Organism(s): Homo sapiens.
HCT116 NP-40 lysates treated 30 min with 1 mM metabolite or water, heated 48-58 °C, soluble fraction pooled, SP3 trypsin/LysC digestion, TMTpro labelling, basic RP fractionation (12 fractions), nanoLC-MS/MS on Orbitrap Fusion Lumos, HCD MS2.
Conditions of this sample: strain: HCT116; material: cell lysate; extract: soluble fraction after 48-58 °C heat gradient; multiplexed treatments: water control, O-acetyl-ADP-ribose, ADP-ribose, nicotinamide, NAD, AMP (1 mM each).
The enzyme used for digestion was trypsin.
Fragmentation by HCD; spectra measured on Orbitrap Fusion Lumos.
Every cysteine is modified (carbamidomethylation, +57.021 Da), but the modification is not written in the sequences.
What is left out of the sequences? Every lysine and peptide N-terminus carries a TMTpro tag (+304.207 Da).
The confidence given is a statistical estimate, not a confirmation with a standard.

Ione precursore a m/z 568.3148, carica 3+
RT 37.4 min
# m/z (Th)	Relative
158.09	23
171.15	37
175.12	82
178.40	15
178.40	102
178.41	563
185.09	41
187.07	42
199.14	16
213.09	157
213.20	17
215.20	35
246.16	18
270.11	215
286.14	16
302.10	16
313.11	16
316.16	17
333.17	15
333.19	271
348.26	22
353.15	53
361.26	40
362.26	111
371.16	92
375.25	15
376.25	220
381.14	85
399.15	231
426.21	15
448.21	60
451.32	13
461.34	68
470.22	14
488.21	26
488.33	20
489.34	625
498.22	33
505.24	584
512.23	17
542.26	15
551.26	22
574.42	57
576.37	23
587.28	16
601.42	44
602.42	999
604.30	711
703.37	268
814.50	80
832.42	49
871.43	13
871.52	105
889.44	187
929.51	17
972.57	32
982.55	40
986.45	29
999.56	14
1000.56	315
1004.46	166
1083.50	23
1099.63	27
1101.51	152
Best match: AILPDGEVVGDSAR
How sure: 0.99
Error: +0.2 ppm
Matched intensity: 82%
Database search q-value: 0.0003
From protein: Alpha-2-macroglobulin (A2M, Q7SIH1)
Residues: 544-557
Species: Bos taurus
Neutral mass: 1701.923 Da
Peptide ends: one end was not made by the enzyme
Peaks accounted for: y(1) (175.12); y(2) (246.16); y(3) (333.19); y(4) (448.21); y(5) (505.24); y(6) (604.30); y(7) (703.37); y(8) (832.42); y(9) (889.44); y(10) (1004.46); y(11) (1101.51); y(11)++ (551.26); b(1) (376.25); b(2) (489.34); b(3) (602.42); b(5) (814.50); b(6) (871.52); b(7) (1000.56); b(8) (1099.63); y(1)-NH3 (158.09); y(3)-NH3 (316.16); y(5)-NH3 (488.21); y(6)-NH3 (587.28); y(9)-H2O (871.43); y(10)-H2O (986.45); y(11)-H2O (1083.50); y(11)-H2O++ (542.26); b(7)-H2O (982.55); a(1) (348.26); a(2) (461.34); a(3) (574.42); a(7) (972.57); VV-CO internal (171.15); PD-CO internal (185.09); GE internal (187.07); VV internal (199.14); PD internal (213.09); PDG internal (270.11); GEV internal (286.14); DGE internal (302.10); PDGE internal (399.15); PDGEV internal (498.22)